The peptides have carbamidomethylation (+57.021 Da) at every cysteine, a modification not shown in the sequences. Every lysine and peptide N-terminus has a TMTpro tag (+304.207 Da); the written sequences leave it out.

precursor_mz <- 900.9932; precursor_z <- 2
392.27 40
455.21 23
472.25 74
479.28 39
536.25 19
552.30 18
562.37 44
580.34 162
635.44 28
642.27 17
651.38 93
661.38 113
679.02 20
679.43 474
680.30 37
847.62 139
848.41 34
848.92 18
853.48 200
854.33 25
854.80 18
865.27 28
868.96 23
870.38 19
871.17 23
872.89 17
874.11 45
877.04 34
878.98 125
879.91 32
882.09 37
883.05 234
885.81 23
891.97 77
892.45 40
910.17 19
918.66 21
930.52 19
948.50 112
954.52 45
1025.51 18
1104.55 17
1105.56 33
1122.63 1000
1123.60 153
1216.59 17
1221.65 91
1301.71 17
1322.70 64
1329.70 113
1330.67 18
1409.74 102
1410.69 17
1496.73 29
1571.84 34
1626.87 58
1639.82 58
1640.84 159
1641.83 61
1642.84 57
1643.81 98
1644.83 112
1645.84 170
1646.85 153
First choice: SSTVPATPNGLPAER, probability 0.99
Modifications: only the fixed ones
Elemental formula: C71[13C]7H130N20[15N]2O26
Precursor mass error: +0.9 ppm
From protein: Putative cytochrome P450 hydroxylase (KY5_3091c, A0A291Q8T4)
Residues: 2-16
Precursor neutral mass: 1799.972 Da
Residues whose order the peaks leave open: P5-A6, P8-N9, P12-E14
Fragment ions:
- y11, 1122.63
- b4, 679.43
- y8, 853.48
- b3, 580.34
- y11 iso1, 1123.60
- b6, 847.62
- b11, 1329.70
- b4-H2O, 661.38
- b7, 948.50
- y14, 1409.74
- a4, 651.38
- y12, 1221.65
- precursor-H2O^2, 891.97
- y4, 472.25
- y13, 1322.70
- b14, 1626.87
- y9, 954.52
- b3-H2O, 562.37
- b1, 392.27
- b2, 479.28
- b4 iso1, 680.30
- y11-NH3, 1105.56
- y8 iso1, 854.33
- y4-NH3, 455.21
- b7-H2O, 930.52
- a3, 552.30
- b11 iso1, 1330.67
- y6, 642.27
- y11-H2O, 1104.55
- y14 iso1, 1410.69
- b10, 1216.59

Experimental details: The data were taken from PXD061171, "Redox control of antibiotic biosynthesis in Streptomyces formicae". Source species: Streptomyces formicae. Experimental condition: material: whole-cell biomass; medium: SFM agar; time: 5 days growth. Enzymatic digestion was performed using trypsin. For these measurements the instrument was Orbitrap Eclipse and fragmentation was done by CID. Expect fragment mass errors of up to 0.5 m/z.